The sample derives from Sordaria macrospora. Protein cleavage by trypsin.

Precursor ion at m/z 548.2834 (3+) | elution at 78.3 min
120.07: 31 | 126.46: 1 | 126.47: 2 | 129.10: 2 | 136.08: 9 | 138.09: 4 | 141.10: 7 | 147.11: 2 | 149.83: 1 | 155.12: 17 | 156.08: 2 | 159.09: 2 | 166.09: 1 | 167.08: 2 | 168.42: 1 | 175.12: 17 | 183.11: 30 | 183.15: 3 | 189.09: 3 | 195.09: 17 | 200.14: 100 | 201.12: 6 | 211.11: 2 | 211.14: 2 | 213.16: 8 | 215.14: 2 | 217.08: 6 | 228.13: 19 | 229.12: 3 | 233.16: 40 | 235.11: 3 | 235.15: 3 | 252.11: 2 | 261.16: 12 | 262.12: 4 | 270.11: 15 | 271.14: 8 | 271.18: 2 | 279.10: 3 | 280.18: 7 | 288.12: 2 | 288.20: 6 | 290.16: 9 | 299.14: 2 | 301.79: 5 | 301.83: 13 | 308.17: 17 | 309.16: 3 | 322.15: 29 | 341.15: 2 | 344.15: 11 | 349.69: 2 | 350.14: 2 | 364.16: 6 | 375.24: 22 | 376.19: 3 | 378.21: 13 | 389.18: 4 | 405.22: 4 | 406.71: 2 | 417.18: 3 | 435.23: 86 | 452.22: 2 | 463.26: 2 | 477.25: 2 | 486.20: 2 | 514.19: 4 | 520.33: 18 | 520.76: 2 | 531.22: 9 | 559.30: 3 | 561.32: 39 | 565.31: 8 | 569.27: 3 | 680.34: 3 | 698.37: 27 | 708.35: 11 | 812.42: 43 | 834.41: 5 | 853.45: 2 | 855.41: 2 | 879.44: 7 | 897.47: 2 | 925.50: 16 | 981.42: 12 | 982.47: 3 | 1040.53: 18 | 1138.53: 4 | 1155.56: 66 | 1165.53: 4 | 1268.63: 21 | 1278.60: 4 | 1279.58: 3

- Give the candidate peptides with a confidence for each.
  NLFLDDINHWSLR
Probability correct: 0.99

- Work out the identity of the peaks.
  - 175.12: y1
- 288.20: y2
- 375.24: y3
- 561.32: y4
- 698.37: y5
- 349.69: y5++
- 812.42: y6
- 406.71: y6++
- 925.50: y7
- 463.26: y7++
- 1040.53: y8
- 520.76: y8++
- 1155.56: y9
- 1268.63: y10
- 708.35: y11++
- 228.13: b2
- 271.18: y2-NH3
- 1138.53: y9-NH3
- 569.27: y9-H2O++
- 211.11: b2-NH3
- 200.14: a2
- 183.11: internal SL-H2O
- 201.12: internal SL
- 229.12: internal LD
- 233.16: internal LF-CO
- 252.11: internal NH
- 261.16: internal LF
- 344.15: internal LDD
- 376.19: internal FLD
- 159.09: immonium W

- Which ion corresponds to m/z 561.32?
  The ion at m/z 561.32 is y4, corresponding to the last 4 residues (WSLR), charge 1+.

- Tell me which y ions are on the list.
  y1, y2, y3, y4, y5, y6, y7, y8, y9, y10 and y11.

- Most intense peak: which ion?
  Peak m/z 200.14 -> a2: the first 2 residues (NL), charge 1+, minus CO.

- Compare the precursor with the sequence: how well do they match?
  With a calculated m/z of 548.2827, the error comes to +1.2 ppm.